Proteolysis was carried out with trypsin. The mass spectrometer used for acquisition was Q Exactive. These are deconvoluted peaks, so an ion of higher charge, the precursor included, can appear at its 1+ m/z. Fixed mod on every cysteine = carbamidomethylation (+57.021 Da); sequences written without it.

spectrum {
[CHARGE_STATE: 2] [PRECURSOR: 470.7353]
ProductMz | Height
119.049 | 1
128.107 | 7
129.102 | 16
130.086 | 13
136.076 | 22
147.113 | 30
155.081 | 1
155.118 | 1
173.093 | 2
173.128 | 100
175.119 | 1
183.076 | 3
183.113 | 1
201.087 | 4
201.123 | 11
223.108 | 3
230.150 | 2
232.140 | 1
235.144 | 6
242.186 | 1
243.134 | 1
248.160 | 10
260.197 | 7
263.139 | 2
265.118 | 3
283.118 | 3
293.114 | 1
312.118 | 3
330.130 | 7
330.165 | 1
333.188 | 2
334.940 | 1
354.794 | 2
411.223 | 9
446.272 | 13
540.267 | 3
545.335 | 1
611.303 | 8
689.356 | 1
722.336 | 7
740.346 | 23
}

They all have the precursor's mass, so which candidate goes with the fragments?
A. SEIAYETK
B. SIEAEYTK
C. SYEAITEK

B, SIEAEYTK.

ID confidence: high, 99%
Fragment ions: {"y_1-H2O": 129.102, "y_1-NH3": 130.086, "Y immonium": 136.076, "y_1": 147.113, "internal EA-CO": 173.093, "a_2": 173.128, "internal EA-H2O": 183.076, "b_2-H2O": 183.113, "internal EA": 201.087, "b_2": 201.123, "y_2-H2O": 230.150, "internal IE": 243.134, "y_2": 248.160, "internal YT": 265.118, "internal EY": 293.114, "internal EAE-H2O": 312.118, "internal EAE": 330.130, "b_3": 330.165, "y_3": 411.223, "y_4": 540.267, "y_5": 611.303, "y_6-H2O": 722.336, "y_6": 740.346}